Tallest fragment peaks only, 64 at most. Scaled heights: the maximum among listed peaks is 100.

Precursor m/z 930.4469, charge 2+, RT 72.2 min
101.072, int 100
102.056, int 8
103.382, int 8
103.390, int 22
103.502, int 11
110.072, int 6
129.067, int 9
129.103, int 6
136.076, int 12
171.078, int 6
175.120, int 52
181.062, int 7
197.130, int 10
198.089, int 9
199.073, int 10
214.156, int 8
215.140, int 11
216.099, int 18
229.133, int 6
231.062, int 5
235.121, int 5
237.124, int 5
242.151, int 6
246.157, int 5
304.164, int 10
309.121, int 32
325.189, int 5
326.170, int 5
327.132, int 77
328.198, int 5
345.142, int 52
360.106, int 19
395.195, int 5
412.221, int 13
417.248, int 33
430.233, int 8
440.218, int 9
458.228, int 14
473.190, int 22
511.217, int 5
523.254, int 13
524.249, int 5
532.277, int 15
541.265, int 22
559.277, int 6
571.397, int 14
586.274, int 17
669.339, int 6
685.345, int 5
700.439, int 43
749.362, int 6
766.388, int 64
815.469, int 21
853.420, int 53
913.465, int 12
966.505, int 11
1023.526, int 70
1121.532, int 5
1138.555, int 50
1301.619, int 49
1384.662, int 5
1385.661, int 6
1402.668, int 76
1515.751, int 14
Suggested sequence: ESQITYDGLSPHDIER (confidence 99%)
Modified residues: none
Molecular formula: C79H122N22O30
Calculated monoisotopic mass: 1858.8697 Da
Precursor error: +5.1 ppm
Backbone bonds with an ion: 13 of 15
Observed mass: 1858.879 Da
Order not fixed by the main ion series: E1-Q3
Annotated peaks:
m/z 101.07: immonium Q
m/z 102.06: a1
m/z 110.07: immonium H
m/z 136.08: immonium Y
m/z 175.12: y1
m/z 197.13: IT-H2O internal
m/z 198.09: SQ-H2O internal
m/z 199.07: b2-H2O
m/z 214.16: QI-CO internal
m/z 215.14: IT internal
m/z 216.10: SQ internal
m/z 235.12: PH internal
m/z 242.15: QI internal
m/z 304.16: y2
m/z 327.13: b3-H2O
m/z 345.14: b3
m/z 417.25: y3
m/z 430.23: a4
m/z 440.22: b4-H2O
m/z 458.23: b4
m/z 532.28: y4
m/z 541.27: b5-H2O
m/z 559.28: b5
m/z 669.34: y5
m/z 749.36: y6-NH3
m/z 766.39: y6
m/z 853.42: y7
m/z 966.51: y8
m/z 1023.53: y9
m/z 1121.53: y10-NH3
m/z 1138.56: y10
m/z 1301.62: y11
m/z 1384.66: y12-H2O
m/z 1385.66: y12-H2O iso1
m/z 1402.67: y12
m/z 1515.75: y13

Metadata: The sample was taken from Candida albicans. Sample conditions: material: isolated mitochondria; extract: FASP trypsin digest. Proteins were digested with trypsin. MS instrument: LTQ Orbitrap Elite | fragmentation: HCD.